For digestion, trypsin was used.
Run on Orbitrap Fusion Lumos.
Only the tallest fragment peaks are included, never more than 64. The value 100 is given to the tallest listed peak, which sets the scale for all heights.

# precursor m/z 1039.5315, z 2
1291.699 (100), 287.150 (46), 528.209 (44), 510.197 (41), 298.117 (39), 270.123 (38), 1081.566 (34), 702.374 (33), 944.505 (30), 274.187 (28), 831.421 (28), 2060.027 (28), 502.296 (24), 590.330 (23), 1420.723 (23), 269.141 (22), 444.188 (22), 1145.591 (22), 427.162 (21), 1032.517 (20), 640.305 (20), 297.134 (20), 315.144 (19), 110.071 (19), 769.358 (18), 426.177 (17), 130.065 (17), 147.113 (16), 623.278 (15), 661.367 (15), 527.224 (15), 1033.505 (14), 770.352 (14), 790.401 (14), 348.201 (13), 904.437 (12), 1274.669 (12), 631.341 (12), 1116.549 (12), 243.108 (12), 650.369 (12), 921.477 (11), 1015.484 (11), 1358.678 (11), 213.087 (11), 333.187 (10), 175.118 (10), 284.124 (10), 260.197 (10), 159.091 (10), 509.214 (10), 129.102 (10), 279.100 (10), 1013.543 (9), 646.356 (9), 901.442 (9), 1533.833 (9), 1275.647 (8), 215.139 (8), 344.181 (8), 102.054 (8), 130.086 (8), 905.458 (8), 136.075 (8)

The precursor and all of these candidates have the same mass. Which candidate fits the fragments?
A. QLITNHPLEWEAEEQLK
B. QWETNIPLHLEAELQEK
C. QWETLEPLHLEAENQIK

Final answer: C, QWETLEPLHLEAENQIK.

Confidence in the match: 99%
Peak identities: 102.054 (Imm-E), 110.071 (Imm-H), 129.102 (y1-H2O), 130.086 (y1-NH3), 147.113 (y1), 159.091 (Imm-W), 215.139 (internal TL), 243.108 (internal NQ), 260.197 (y2), 287.150 (a2), 297.134 (b2-H2O), 298.117 (b2-NH3), 315.144 (b2), 344.181 (internal ETL), 348.201 (internal PLH), 426.177 (b3-H2O), 427.162 (b3-NH3), 444.188 (b3), 502.296 (y4), 527.224 (b4-H2O), 528.209 (b4-NH3), 590.330 (internal PLHLE), 631.341 (y5), 640.305 (b5-H2O), 646.356 (y11^2+), 661.367 (internal PLHLEA), 702.374 (y6), 769.358 (b6-H2O), 831.421 (y7), 944.505 (y8), 1081.566 (y9), 1116.549 (b9-H2O), 1274.669 (y11-NH3), 1291.699 (y11), 1358.678 (b11-H2O), 1533.833 (y13)